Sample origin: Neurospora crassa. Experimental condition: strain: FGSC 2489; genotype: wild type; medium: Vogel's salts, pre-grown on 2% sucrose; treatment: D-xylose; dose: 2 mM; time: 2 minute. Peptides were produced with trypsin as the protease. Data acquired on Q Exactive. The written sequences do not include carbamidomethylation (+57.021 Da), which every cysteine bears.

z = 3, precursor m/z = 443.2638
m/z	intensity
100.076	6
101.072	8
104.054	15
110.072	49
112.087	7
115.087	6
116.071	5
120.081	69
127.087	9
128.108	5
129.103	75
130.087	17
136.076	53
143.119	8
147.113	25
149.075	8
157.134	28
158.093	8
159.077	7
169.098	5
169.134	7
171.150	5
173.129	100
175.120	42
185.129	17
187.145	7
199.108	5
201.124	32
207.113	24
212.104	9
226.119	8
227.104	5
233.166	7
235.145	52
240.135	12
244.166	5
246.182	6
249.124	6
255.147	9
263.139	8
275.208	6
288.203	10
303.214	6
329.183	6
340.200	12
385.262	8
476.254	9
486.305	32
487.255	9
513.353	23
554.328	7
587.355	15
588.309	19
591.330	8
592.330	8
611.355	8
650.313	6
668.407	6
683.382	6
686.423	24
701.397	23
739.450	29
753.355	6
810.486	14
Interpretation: IFEKAPEPLRK
Match probability: 99%
Other contenders: none in contention
Modified residues: none | Molecular formula: C62H102N16O16 | Calculated monoisotopic mass: 1326.7660 Da | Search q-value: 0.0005 | Protein's organism: Neurospora crassa | Measured neutral mass: 1326.770 Da | Order not shown by the fragments: I1-K4, P6-E7, P8-L9
Assignments: 147.113 y1 | 303.214 y2 | 513.353 y4 | 739.450 y6 | 810.486 y7 | 591.330 b10 2+ | 129.103 y1-H2O | 130.087 y1-NH3 | 233.166 a2 | 112.087 imm(R-NH3) | 120.081 imm(F)